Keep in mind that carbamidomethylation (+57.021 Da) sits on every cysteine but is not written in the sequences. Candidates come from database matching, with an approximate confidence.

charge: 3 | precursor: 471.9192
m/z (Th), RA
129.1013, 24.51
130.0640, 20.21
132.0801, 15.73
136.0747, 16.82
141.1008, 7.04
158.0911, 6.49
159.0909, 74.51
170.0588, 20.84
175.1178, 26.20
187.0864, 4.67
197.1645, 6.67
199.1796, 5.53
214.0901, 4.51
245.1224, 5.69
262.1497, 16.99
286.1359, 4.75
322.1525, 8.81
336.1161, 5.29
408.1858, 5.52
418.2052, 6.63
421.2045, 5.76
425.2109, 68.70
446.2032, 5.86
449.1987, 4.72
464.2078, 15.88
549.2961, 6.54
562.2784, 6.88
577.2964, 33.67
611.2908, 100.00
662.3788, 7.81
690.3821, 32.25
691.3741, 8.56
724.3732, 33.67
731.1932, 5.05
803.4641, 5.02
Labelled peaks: 175.1178 y1 +R, 262.1497 y2 +S, 425.2109 y3 +Y, 611.2908 y4 +W, 724.3732 y5 +I, 464.2078 b4, 577.2964 b5 +I, 690.3821 b6 +L, 803.4641 b7 +I, 158.0911 y1-NH3, 245.1224 y2-NH3, 408.1858 y3-NH3, 446.2032 b4-H2O, 286.1359 internal-GDI, 336.1161 internal-YGD, 449.1987 internal-YGDI, 136.0747 immonium Y, 159.0909 immonium W
Best hit: KYGDILIWYSR
Estimated confidence: 90%
Molecular formula: C68H100N16O17
Backbone bonds with an ion: 7 of 10
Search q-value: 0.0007
Observed mass: 1412.736 Da

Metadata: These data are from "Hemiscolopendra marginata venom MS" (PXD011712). The sample was taken from Hemiscolopendra marginata. Proteomic characterisation of whole venom from two individual centipedes (Hemiscolopendra marginata). Each venom was trypsin-digested, spiked with E. coli protein standards and run in technical triplicate for label-free quantification. The digesting enzyme was trypsin. The instrument used was Q Exactive.